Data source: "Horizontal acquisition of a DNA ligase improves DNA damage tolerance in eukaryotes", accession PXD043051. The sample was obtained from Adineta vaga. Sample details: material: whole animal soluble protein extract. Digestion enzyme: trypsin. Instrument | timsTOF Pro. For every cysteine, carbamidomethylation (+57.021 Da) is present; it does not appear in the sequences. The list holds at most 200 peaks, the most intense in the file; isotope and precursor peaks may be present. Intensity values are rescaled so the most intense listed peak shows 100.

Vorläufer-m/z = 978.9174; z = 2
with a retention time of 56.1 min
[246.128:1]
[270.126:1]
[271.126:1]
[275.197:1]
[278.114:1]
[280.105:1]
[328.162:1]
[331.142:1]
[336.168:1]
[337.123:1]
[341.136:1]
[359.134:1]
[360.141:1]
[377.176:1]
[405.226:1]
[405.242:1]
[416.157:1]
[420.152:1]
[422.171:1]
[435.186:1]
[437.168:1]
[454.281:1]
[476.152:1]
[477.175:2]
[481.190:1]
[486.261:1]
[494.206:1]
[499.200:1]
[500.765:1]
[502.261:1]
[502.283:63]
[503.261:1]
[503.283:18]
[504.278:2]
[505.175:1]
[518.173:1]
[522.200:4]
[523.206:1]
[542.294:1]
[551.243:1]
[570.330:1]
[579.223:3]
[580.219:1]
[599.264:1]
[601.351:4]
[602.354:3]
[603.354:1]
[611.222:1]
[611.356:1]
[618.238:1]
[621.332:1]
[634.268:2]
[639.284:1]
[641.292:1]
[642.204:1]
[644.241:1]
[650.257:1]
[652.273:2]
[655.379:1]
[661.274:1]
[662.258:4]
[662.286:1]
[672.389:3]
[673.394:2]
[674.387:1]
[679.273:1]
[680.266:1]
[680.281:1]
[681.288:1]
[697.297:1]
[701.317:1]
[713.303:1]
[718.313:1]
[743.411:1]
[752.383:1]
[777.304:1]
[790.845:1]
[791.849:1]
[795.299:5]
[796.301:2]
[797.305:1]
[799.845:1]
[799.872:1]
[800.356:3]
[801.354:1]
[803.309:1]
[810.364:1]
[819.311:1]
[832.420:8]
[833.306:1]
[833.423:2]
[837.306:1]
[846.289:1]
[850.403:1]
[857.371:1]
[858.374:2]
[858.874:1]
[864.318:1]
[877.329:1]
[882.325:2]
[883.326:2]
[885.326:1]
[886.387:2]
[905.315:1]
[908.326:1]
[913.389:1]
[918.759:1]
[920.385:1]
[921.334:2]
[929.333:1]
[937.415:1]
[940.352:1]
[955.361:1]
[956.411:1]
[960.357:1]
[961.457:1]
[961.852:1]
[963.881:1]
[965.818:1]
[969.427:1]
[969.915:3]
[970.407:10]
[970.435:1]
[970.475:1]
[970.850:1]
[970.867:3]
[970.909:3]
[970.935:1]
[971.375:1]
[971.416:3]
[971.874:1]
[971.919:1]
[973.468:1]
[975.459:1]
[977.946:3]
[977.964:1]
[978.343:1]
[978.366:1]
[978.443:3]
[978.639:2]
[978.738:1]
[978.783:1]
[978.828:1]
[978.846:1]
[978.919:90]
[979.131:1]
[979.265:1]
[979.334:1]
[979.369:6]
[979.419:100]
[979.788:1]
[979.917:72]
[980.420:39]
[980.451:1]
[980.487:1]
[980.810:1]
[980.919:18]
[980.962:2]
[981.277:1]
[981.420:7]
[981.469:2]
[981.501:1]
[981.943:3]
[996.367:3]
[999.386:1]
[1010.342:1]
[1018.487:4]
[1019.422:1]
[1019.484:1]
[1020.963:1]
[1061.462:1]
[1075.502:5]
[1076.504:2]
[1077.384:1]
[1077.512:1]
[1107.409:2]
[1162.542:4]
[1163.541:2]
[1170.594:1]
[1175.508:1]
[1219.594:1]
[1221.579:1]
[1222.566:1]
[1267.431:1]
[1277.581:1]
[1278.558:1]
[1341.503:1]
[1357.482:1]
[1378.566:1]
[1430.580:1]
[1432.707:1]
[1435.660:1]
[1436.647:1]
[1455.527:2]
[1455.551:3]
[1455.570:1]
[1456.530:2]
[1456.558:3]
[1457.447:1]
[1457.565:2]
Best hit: WGDYGTDSGGECAVPMVR [confident]
Molecular formula: C82H121N23O29S2
Calculated mass: 1955.8142 Da
Error: +3.1 ppm
Explained intensity: 41%
Cleavages seen: 14 of 17
Measured neutral mass: 1955.820 Da
Order not shown by the fragments: W1-G2, M16-R18
Identified fragments:
y3	405.23
y4	502.28
y5	601.35
y6	672.39
y7	832.42
y8	961.46
y9	1018.49
y10	1075.50
y11	1162.54
y12	1277.58
y12 2+	639.28
y14	1435.66
y14 2+	718.31
y15 2+	799.85
y16 2+	857.37
b3	359.13
b4	522.20
b5	579.22
b6	680.27
b7	795.30
b8	882.33
b10	996.37
b14	1455.55
y15-H2O 2+	790.85
b6-H2O	662.26
b8-H2O	864.32
b9-H2O	921.33
b11-H2O	1107.41
b12-H2O	1267.43
a3	331.14
a4	494.21
a6	652.27
p-H2O 2+	969.92
p-NH3 2+	970.41
p 2+	978.92
DYGT internal	437.17
y4 isotope	503.28
b4 isotope	523.21
y5 isotope	602.35
y5 2nd isotope	603.35
y6 isotope	673.39
b7 isotope	796.30
b7 2nd isotope	797.31
y7 isotope	833.42
b8 isotope	883.33
y9 isotope	1019.48
y10 isotope	1076.50
y10 2nd isotope	1077.51
y11 isotope	1163.54
b14 isotope	1456.56
b14 2nd isotope	1457.57